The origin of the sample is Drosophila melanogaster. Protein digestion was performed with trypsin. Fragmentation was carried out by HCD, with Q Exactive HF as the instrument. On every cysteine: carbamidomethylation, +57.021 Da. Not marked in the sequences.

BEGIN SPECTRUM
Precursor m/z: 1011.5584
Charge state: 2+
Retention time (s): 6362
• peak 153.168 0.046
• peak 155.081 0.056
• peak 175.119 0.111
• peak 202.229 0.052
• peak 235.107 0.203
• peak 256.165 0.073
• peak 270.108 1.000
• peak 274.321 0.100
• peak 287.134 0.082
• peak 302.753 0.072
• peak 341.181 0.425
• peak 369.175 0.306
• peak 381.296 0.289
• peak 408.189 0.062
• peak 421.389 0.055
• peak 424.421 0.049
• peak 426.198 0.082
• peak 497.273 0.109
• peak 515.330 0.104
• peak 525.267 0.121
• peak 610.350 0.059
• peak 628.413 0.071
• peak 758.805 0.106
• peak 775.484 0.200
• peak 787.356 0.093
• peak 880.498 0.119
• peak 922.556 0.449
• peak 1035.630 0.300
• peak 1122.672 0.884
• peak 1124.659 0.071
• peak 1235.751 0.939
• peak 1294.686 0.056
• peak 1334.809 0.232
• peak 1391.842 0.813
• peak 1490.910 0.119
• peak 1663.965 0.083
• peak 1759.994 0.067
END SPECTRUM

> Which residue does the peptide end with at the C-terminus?
R = arginine.

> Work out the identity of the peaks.
175.119 y1 +R, 515.330 y4 +NLI, 628.413 y5 +L, 775.484 y6 +F, 922.556 y7 +F, 1035.630 y8 +L, 1122.672 y9 +S, 1235.751 y10 +L, 1334.809 y11 +V, 1391.842 y12 +G, 1490.910 y13 +V, 1759.994 y16 +PGD, 880.498 y16^2, 787.356 b8, 235.107 a2, 155.081 int PG, 256.165 int VGV, 270.108 int PGD, 369.175 int PGDV, 426.198 int PGDVG, 525.267 int PGDVGV

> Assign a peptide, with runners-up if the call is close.
DFPGDVGVLSLFFLNLIR - 0.99

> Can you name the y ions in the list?
y1, y4, y5, y6, y7, y8, y9, y10, y11, y12, y13 and y16.

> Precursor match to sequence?
Compared with the calculated m/z (1011.5566), the error amounts to +1.8 ppm.